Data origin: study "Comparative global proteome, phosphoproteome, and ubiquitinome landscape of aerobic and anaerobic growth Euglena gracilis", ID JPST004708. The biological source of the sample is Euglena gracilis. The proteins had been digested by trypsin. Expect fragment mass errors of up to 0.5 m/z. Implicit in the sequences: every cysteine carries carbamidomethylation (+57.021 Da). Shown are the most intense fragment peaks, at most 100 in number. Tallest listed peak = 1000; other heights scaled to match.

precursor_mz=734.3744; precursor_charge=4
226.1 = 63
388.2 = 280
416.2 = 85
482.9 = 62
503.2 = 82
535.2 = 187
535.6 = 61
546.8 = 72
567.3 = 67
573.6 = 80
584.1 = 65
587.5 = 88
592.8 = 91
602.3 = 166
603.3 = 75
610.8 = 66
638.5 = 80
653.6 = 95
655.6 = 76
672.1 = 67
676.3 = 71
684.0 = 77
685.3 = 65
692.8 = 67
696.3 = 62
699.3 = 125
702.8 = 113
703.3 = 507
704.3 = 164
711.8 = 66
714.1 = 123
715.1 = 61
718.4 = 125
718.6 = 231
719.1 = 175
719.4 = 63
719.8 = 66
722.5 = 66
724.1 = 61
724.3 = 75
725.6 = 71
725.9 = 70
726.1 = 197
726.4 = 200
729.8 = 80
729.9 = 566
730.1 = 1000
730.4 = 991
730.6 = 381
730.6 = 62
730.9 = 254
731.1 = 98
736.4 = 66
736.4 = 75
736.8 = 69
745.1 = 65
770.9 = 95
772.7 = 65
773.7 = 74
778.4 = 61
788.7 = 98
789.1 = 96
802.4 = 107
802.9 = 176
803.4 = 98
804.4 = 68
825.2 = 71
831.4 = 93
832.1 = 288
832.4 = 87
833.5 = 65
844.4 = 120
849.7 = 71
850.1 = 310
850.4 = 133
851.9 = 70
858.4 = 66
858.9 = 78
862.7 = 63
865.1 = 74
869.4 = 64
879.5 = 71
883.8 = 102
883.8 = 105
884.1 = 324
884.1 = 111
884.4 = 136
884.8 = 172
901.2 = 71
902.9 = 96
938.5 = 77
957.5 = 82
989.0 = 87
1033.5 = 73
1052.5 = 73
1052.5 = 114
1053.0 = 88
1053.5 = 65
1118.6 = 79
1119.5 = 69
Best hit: EGVGVEKGLM(+15.99)TTIHAYTATQKTVDGPSK
Reliability: 0.99
Mods: oxidation on M10
Formula: C126H208N34O44S
Calculated mass: 2933.4804 Da
Bond coverage: 15 of 27
Fragment matches: y_4 (388.2), y_5 (503.2), y_6 (602.3), y_7 (703.3), y_8 (831.4), y_8^2 (416.2), y_15^2 (802.9), y_19^2 (1033.5), y_21^2 (1118.6), y_22^3 (789.1), y_23^3 (832.1), y_25^3 (884.1), b_7 (699.3), b_9 (869.4), b_15^2 (770.9), b_16^2 (851.9), b_17^2 (902.9), b_19^2 (989.0), b_20^2 (1052.5), y_7-H2O (685.3), b_24^3 or y_16-H2O^2 (850.1), precursor-H2O^4 (730.1), y_6 isotope (603.3), y_7 isotope (704.3)